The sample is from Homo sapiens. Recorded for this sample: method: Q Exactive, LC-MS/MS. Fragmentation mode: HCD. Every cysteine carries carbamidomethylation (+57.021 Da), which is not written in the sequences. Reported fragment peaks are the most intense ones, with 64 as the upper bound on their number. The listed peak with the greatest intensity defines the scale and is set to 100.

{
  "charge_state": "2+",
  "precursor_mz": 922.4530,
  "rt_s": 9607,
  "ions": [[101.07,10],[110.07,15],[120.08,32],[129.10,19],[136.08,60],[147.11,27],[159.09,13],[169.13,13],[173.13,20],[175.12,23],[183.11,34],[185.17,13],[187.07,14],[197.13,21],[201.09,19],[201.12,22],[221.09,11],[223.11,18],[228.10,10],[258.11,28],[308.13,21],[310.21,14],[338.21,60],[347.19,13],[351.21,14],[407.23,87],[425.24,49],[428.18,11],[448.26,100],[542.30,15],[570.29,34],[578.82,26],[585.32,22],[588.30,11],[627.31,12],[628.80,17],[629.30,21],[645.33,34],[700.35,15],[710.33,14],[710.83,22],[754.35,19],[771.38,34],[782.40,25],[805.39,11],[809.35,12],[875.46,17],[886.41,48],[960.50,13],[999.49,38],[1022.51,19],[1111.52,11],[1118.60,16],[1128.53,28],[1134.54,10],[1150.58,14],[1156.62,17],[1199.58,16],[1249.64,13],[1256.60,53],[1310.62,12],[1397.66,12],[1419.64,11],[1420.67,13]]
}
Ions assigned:
m/z 147.11: y(1) +K
m/z 351.21: y(3) +GF
m/z 448.26: y(4) +P
m/z 585.32: y(5) +H
m/z 700.35: y(6) +D
m/z 771.38: y(7) +A
m/z 886.41: y(8) +D
m/z 999.49: y(9) +L
m/z 1128.53: y(10) +E
m/z 1199.58: y(11) +A
m/z 1256.60: y(12) +G
m/z 628.80: y(12)++
m/z 1419.64: y(13) +Y
m/z 710.33: y(13)++
m/z 338.21: b(3) +[-17.0265]-QIL
m/z 425.24: b(4) +S
m/z 588.30: b(5) +Y
m/z 645.33: b(6) +G
m/z 129.10: y(1)-H2O
m/z 754.35: y(7)-NH3
m/z 1111.52: y(10)-NH3
m/z 407.23: b(4)-H2O
m/z 570.29: b(5)-H2O
m/z 627.31: b(6)-H2O
m/z 197.13: a(2)
m/z 310.21: a(3)
m/z 173.13: internal LS-CO
m/z 183.11: internal LS-H2O
m/z 187.07: internal DA
m/z 201.09: internal AE
m/z 201.12: internal LS
m/z 221.09: internal YG
m/z 258.11: internal GAE
m/z 308.13: internal SYG
m/z 101.07: imm(Q)
m/z 110.07: imm(H)
m/z 120.08: imm(F)
m/z 136.08: imm(Y)
m/z 629.30: y(12)++ M+1
m/z 710.83: y(13)++ M+1
Interpretation: [-17.0265]-QILSYGAELDADHPGFK (99%)
Formula: C84H122N20O27
Protein: Phenylalanine-4-hydroxylase (PAH, P00439)
Position in protein: 134-150
Organism: Homo sapiens